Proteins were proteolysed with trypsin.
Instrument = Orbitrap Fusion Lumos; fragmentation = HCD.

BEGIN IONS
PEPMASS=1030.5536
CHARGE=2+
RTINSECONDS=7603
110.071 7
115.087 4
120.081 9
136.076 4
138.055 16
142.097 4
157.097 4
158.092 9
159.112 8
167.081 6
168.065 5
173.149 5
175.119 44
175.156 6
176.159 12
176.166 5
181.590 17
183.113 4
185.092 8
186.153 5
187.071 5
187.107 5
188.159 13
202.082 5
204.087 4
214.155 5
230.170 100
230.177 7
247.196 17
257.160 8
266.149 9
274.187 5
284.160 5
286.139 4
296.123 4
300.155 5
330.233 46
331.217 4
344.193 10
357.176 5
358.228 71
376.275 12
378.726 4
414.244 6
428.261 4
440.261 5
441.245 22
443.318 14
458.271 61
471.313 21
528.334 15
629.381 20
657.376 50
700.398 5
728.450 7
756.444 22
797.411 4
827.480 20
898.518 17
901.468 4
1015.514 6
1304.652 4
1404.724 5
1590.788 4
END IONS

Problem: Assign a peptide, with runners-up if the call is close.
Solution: [TMT6plex]-QLGEVAAFGGSNIEPSVR (confidence 0.99)

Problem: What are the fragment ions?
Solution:
immonium F: 120.081
internal PS-CO: 157.097
y1-NH3: 158.092
internal SV-CO: 159.112
internal PS-H2O: 167.081
y1: 175.119
internal PS: 185.092
internal GE: 187.071
internal SV: 187.107
internal SN: 202.082
whole tag: 230.170
y2-NH3: 257.160
internal PSV-H2O: 266.149
y2: 274.187
internal PSV: 284.160
internal GEV: 286.139
internal LGE: 300.155
a1: 330.233
y3-NH3: 344.193
internal NIE: 357.176
b1: 358.228
y4-H2O: 440.261
y4-NH3: 441.245
a2: 443.318
y4: 458.271
b2: 471.313
b3: 528.334
a4: 629.381
b4: 657.376
y6: 700.398
a5: 728.450
b5: 756.444
y7-NH3: 797.411
b6: 827.480
b7: 898.518
y8: 901.468
y10: 1015.514
y13: 1304.652

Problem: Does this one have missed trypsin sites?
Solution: Missed cleavages: none.

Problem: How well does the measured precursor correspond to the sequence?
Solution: We calculate m/z 1030.5523, so the error is +1.2 ppm.

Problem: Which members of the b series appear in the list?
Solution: b1, b2, b3, b4, b5, b6 and b7.

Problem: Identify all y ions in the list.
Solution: y1, y2, y4, y6, y8, y10 and y13.